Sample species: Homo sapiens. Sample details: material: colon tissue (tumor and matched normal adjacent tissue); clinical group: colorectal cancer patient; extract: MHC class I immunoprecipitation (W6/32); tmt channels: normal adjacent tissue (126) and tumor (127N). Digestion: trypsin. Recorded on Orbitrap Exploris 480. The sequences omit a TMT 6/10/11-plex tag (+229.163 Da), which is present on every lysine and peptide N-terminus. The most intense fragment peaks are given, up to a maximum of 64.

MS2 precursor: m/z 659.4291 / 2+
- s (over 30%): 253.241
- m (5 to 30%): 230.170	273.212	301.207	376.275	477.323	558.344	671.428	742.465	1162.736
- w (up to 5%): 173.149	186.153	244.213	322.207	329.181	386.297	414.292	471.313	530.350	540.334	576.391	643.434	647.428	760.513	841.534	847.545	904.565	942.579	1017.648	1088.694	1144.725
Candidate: ALGSLAVTK [near certain]
Calculated monoisotopic mass: 1316.8433 Da; Precursor mass error: +0.2 ppm; Intensity explained: 49%; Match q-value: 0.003; Organism: Homo sapiens; Neutral mass: 1316.844 Da; Termini: one end was not made by the enzyme
Peak labels: tag ion = 230.17; b6+ = 742.47; b1+ = 301.21; b4+ = 558.34; b5+ = 671.43; y2+ = 477.32; a1+ = 273.21; y1+ = 376.28; y4+ = 647.43; b7+ = 841.53; a5+ = 643.43; b2+ = 414.29; y3+ = 576.39; y7+ = 904.57; b3+ = 471.31; a4+ = 530.35; y8+ = 1017.65; a2+ = 386.30; y5+ = 760.51; b4-H2O+ = 540.33; int(GSLA) = 329.18; y6+ = 847.55; b8+ = 942.58